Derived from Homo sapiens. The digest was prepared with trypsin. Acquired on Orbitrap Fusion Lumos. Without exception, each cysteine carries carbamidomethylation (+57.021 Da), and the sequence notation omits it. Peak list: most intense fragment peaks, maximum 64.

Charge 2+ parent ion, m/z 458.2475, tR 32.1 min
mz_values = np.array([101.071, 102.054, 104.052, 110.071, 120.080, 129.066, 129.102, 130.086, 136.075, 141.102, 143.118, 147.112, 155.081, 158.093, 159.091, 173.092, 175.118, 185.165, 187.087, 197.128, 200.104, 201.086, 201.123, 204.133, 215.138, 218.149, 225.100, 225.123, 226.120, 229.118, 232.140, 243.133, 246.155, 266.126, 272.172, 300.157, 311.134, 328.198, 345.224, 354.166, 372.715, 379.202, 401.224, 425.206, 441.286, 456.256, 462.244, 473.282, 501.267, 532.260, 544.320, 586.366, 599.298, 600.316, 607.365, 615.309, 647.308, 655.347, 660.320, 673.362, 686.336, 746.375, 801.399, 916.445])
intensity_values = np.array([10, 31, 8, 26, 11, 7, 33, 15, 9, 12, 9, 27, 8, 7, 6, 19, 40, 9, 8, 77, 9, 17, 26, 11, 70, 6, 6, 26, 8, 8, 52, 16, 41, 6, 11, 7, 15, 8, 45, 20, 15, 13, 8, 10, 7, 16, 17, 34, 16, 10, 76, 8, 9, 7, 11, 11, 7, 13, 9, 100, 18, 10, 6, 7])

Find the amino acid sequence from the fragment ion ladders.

Precursor neutral mass is 914.480 Da (m/z 458.2475, charge state 2+).

y series, read from the C-terminus, beginning at water plus a proton (19.018):
y1 175.118: +156.100 = R
y2 232.140: +57.022 = G
y3 345.224: +113.084 = L/I
y4 473.282: +128.058 = Q
y5 544.320: +71.038 = A
y6 673.362: +129.042 = E
MH+ - last y ion: 242.13 = possibly E + L/I, or K + N (order not shown)

Partial sequence: <242.13>EAQLGR. Each L may be isoleucine.

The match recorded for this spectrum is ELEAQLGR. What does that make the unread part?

242.13 = EL (calculated 242.127)
The whole peptide comes to 914.482 Da, against 914.480 measured.

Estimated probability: 99%
Fragment ions: 101.071: imm Q, 102.054: a1, 158.093: y1-NH3, 173.092: EA-CO internal, 175.118: y1, 200.104: AQ internal, 201.086: EA internal, 215.138: a2, 225.123: b2-H2O, 232.140: y2, 243.133: b2, 328.198: y3-NH3, 345.224: y3, 354.166: b3-H2O, 425.206: b4-H2O, 456.256: y4-NH3, 473.282: y4, 544.320: y5, 655.347: y6-H2O, 673.362: y6